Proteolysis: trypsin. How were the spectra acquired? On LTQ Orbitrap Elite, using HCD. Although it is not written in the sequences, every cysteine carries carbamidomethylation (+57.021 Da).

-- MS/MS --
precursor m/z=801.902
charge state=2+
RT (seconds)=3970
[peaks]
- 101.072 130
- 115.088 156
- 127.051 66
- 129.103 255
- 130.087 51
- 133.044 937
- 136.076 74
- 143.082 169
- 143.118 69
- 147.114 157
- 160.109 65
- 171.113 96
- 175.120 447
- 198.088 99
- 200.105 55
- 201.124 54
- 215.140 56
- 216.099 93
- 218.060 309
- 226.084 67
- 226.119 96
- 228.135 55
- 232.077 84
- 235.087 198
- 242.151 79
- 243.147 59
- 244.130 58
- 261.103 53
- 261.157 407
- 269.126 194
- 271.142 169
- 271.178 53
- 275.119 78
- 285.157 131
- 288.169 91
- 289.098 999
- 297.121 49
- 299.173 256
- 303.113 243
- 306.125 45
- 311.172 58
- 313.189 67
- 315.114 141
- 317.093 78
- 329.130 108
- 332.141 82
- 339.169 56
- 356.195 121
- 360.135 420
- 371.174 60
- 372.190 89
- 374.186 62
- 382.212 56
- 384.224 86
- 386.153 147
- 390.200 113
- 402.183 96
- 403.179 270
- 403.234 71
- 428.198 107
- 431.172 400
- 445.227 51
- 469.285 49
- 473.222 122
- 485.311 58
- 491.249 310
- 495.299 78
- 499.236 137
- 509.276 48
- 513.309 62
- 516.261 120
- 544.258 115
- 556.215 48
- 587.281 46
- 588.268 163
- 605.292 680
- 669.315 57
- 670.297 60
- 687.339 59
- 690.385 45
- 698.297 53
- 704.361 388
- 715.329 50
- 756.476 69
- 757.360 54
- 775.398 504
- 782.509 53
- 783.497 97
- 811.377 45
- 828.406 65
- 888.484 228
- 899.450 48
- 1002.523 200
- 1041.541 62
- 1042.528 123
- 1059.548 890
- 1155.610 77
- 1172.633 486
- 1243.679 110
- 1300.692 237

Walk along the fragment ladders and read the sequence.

The precursor is at m/z 801.902, its charge is 2+, and its neutral mass is 1601.789 Da.

y-ion ladder, read starting at the C-terminus, from H2O plus a proton (19.018):
y1 147.114: +128.096 = K
y2 261.157: +114.043 = N
y3 390.200: +129.043 = E
y4 491.249: +101.049 = T
y5 605.292: +114.043 = N
y6 704.361: +99.069 = V
y7 775.398: +71.037 = A
y8 888.484: +113.086 = L/I
y9 1002.523: +114.039 = N
y10 1059.548: +57.025 = G
y11 1172.633: +113.085 = L/I
y12 1243.679: +71.046 = A
y13 1300.692: +57.013 = G
Delta (MH+ - last y): 302.10 = an unresolved gap

b ladder, read from the N-terminal end, beginning with a proton (1.007):
b2 143.082: +142.075 = possibly A + A
b3 303.113: +160.031 = C(+57.02)
b4 360.135: +57.022 = G
b5 431.172: +71.037 = A
b6 544.258: +113.086 = L/I
b8 715.329: +171.071 = a gap that could be G + N
b9 828.406: +113.077 = L/I
b10 899.450: +71.044 = A

Combined: [gap 142.075]CGALGNLAVNTENK. These steps give only the mass of each gap. Read L as L or I.

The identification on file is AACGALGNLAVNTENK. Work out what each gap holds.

The gap of 142.075 is AA, calculated 142.074.
Total: 1601.783 Da calculated, 1601.789 Da from the precursor.

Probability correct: 0.99
Annotated peaks:
  115.09 a(2)
  129.10 y(1)-H2O
  130.09 y(1)-NH3
  133.04 C(cam) immonium
  143.08 b(2)
  143.12 internal LG-CO
  147.11 y(1)
  171.11 internal LG
  198.09 internal NT-H2O
  216.10 internal NT
  218.06 internal CG
  228.14 internal NL
  232.08 internal AC
  242.15 internal GAL
  243.15 y(2)-H2O
  244.13 y(2)-NH3
  261.16 y(2)
  275.12 a(3)
  285.16 internal LGN
  289.10 internal ACG
  299.17 internal NLA
  303.11 b(3)
  332.14 a(4)
  356.20 internal ALGN
  360.14 b(4)
  372.19 y(3)-H2O
  390.20 y(3)
  402.18 internal CGAL
  403.18 a(5)
  431.17 b(5)
  491.25 y(4)
  516.26 a(6)
  544.26 b(6)
  587.28 y(5)-H2O
  588.27 y(5)-NH3
  605.29 y(5)
  687.34 y(6)-NH3
  698.30 b(8)-NH3
  704.36 y(6)
  715.33 b(8)
  775.40 y(7)
  811.38 b(9)-NH3
  828.41 b(9)
  888.48 y(8)
  899.45 b(10)
  1002.52 y(9)
  1041.54 y(10)-H2O
  1042.53 y(10)-NH3
  1059.55 y(10)
  1155.61 y(11)-NH3
  1172.63 y(11)
  1243.68 y(12)
  1300.69 y(13)